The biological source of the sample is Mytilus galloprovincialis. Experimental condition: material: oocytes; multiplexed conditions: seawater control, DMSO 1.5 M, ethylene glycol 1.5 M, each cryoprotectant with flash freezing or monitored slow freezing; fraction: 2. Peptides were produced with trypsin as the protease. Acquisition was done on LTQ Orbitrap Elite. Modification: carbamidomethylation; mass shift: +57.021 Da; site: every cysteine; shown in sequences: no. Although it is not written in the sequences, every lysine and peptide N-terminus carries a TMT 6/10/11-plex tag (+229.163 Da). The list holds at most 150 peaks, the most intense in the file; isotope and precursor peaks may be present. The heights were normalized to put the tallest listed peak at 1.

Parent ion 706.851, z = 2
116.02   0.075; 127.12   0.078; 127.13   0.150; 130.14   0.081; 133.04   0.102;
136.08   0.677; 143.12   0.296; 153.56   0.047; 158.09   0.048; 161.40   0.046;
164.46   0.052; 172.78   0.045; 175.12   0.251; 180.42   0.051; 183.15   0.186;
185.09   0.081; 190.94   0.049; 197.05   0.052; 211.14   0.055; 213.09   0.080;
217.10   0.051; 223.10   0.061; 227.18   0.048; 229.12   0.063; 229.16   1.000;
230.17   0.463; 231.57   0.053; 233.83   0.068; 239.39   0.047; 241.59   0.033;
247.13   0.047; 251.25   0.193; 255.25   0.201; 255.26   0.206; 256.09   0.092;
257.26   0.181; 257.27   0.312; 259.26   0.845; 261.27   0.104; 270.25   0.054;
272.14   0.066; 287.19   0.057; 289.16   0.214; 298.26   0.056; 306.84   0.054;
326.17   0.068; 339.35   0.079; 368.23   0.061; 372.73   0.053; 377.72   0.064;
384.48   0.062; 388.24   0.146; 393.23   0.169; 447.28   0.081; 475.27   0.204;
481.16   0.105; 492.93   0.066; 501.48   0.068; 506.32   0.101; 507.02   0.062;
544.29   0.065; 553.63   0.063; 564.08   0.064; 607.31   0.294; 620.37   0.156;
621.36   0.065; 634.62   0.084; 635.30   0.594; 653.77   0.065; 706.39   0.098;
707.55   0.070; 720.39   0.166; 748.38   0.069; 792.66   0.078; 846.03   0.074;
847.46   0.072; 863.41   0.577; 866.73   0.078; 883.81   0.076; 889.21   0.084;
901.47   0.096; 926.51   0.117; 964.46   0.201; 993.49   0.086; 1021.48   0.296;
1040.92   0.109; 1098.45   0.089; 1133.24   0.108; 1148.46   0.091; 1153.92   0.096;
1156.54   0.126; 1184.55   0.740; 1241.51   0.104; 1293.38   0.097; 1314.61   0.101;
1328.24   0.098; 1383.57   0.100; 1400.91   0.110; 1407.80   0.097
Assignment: GTSCIDTGYPI
ID confidence: confident
Modified residues: only the fixed ones; Formula: C58[13C]4H98N13[15N]O21S; Monoisotopic mass: 1411.6856 Da; Bonds covered: 9 of 10; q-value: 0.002; Organism: Mytilus galloprovincialis; Neutral mass: 1411.687 Da
Annotated peaks:
127.12,reporter ion
127.13,reporter ion
130.14,reporter ion
133.04,immonium C(cam)
136.08,immonium Y
211.14,y2-H2O
229.16,y2
230.17,tag ion
287.19,b1
388.24,b2
447.28,a3
475.27,b3
607.31,a4
635.30,b4
720.39,a5
748.38,b5
863.41,b6
964.46,b7
993.49,a8
1021.48,b8
1184.55,b9